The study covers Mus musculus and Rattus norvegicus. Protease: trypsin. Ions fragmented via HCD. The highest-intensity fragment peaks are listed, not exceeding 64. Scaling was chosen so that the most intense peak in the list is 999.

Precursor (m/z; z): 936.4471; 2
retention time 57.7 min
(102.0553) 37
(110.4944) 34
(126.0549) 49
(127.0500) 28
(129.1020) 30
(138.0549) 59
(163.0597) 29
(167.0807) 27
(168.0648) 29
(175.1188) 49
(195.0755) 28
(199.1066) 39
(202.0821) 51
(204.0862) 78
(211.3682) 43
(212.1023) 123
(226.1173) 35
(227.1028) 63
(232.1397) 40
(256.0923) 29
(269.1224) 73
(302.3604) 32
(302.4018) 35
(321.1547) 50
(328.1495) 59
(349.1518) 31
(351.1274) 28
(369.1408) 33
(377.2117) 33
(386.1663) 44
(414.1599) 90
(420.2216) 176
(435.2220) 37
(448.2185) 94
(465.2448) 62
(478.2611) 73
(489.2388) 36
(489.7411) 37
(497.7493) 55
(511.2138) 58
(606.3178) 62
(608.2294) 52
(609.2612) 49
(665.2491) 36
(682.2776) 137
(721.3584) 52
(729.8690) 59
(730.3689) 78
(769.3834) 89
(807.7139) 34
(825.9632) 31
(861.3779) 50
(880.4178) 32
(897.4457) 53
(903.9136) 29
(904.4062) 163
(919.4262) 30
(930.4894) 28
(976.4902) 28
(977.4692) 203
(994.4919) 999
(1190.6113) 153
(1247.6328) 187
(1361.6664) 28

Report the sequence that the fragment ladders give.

The precursor ion at m/z 936.4471 carries charge 2+, so its neutral mass is 1870.880 Da.

Starting from water plus a proton (19.018), the y series reads from the C-terminus:
y1 175.1188: +156.1010 = R
y3 377.2117: +202.0929 = a gap that may be A + M, or T + T (this step gives no order)
y4 478.2611: +101.0494 = T
y5 606.3178: +128.0567 = Q
y6 769.3834: +163.0656 = Y
y7 897.4457: +128.0623 = Q
y8 994.4919: +97.0462 = P
y10 1190.6113: +196.1194 = a gap that may be P + V (this step gives no order)
y11 1247.6328: +57.0215 = G
y12 1361.6664: +114.0336 = N
Gap between the last y ion and the whole peptide (MH+): 510.22 = residues not identified by this step

The b ladder begins at 1.007 (a proton) and is read from the N-terminus:
b? 414.1599: +413.1526 = residues not identified by this step
b? 511.2138: +97.0539 = P
b? 682.2776: +171.0638 = a gap that may be G + N (this step gives no order)

Sequence with mass gaps: [413.1526 Da]PNG[196.1194 Da]PQYQT[202.0929 Da]R.

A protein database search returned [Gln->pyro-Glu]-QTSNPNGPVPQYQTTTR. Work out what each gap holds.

413.1526 Da is [Gln->pyro-Glu]-QTSN, whose residues add up to 413.155.
196.1194 Da is PV, whose residues add up to 196.121.
202.0929 Da is TT, whose residues add up to 202.095.
Whole peptide: calculated 1870.881 Da, measured 1870.880.

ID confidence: 99%
Annotation: 994.4919 y8+; 977.4692 y8-NH3+; 1247.6328 y11+; 1190.6113 y10+; 682.2776 b7+; 212.1023 int(NP); 414.1599 b4+; 769.3834 y6+; 730.3689 y13++ isotope; 478.2611 y4+; 269.1224 int(PNG); 606.3178 y5+; 465.2448 int(PNGPV); 729.8690 y13++; 511.2138 b5+; 497.7493 y8++; 897.4457 y7+; 721.3584 y13-NH3++; 608.2294 b6-NH3+; 202.0821 int(SN); 861.3779 b9-NH3+; 175.1188 y1+; 386.1663 a4+; 489.7411 y8-NH3++ isotope; 489.2388 y8-NH3++; 665.2491 b7-NH3+; 226.1173 int(PQ); 377.2117 y3+; 880.4178 y7-NH3+; 1361.6664 y12+; 195.0755 b2-H2O+; 976.4902 y8-H2O+